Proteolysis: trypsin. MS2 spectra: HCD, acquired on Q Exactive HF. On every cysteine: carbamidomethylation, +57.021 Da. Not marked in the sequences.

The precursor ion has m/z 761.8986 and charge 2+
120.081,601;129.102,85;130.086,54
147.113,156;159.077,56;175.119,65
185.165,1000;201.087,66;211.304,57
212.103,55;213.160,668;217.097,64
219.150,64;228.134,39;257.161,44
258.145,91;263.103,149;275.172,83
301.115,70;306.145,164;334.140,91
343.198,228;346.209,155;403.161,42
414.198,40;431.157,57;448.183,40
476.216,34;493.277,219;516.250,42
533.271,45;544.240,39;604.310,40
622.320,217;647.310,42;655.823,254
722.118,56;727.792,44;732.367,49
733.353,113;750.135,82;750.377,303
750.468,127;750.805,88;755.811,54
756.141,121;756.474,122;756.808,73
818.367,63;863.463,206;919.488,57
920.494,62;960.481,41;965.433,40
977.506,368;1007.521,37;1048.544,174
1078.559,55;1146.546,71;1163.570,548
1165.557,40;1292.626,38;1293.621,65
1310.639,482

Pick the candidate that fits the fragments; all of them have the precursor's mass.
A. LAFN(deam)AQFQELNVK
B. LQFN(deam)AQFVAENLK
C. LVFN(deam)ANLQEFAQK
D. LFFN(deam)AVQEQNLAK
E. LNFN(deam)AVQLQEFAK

Answer: C
How many b and y ions match? 2 for A, 1 for B, 13 for C, 1 for D and 4 for E.

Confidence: almost certain
Peaks accounted for:
* 120.081 = imm. F
* 129.102 = y1-H2O
* 130.086 = y1-NH3
* 147.113 = y1
* 185.165 = a2
* 213.160 = b2
* 228.134 = int(NL)
* 257.161 = y2-H2O
* 258.145 = y2-NH3
* 263.103 = int(FN(deam))
* 275.172 = y2
* 301.115 = int(N(deam)AN)
* 334.140 = int(FN(deam)A)
* 346.209 = y3
* 414.198 = int(N(deam)ANL)
* 448.183 = int(FN(deam)AN)
* 476.216 = int(QEFA)
* 493.277 = y4
* 604.310 = y5-H2O
* 622.320 = y5
* 647.310 = y11-NH3++
* 655.823 = y11++
* 732.367 = y6-H2O
* 733.353 = y6-NH3
* 750.377 = y6
* 863.463 = y7
* 960.481 = y8-NH3
* 977.506 = y8
* 1048.544 = y9
* 1146.546 = y10-NH3
* 1163.570 = y10
* 1292.626 = y11-H2O
* 1293.621 = y11-NH3
* 1310.639 = y11